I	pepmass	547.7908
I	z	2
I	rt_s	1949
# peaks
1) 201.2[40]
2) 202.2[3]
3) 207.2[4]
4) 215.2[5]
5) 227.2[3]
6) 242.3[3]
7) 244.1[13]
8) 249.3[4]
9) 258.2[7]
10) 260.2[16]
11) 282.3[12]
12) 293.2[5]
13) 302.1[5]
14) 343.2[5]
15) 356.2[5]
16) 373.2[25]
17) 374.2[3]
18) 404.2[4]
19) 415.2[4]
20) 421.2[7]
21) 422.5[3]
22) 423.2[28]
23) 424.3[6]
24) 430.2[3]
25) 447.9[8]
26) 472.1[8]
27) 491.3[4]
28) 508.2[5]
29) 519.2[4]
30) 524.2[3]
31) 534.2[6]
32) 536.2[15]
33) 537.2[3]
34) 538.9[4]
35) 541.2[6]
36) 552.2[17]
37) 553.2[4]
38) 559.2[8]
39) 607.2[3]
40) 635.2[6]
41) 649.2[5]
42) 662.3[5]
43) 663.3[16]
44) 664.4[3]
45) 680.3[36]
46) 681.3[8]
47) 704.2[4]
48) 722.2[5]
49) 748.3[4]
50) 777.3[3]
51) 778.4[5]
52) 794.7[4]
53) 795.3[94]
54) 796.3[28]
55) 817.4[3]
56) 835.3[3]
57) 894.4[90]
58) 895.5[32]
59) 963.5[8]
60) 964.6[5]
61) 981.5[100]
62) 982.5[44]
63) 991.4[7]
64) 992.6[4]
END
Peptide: LSVDQEYLK, 0.99
Elemental formula: C49H79N11O17 | Calculated monoisotopic mass: 1093.5655 Da | Share of listed intensity explained: 73% | Bonds covered: 7 of 8 | Protein: Iron-sulfur cluster assembly protein SufD (sufD, O32165) | Position in protein: 7-15 | Species: Bacillus subtilis | Residues whose order the peaks leave open: L8-K9
Marked peaks:
201.2 → b2+
260.2 → y2+
282.3 → b3-H2O+
415.2 → b4+
423.2 → y3+
424.3 → y3+ iso1
534.2 → y4-H2O+
552.2 → y4+
553.2 → y4+ iso1
662.3 → y5-H2O+
663.3 → y5-NH3+
664.4 → y5-NH3+ iso1
680.3 → y5+
681.3 → y5+ iso1
777.3 → y6-H2O+
778.4 → y6-NH3+
795.3 → y6+
796.3 → y6+ iso1
817.4 → b7-H2O+
835.3 → b7+
894.4 → y7+
895.5 → y7+ iso1
963.5 → y8-H2O+
981.5 → y8+
982.5 → y8+ iso1

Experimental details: Sample from Bacillus subtilis subsp. subtilis NCIB 3610 = ATCC 6051 = DSM 10. Recorded for this sample: strain: NCIB 3610; material: pellicle biofilm cells; time: 32 h. The protease used was trypsin. The peptide ions were fragmented by HCD. MS2 resolution: low (0.5 m/z tolerance).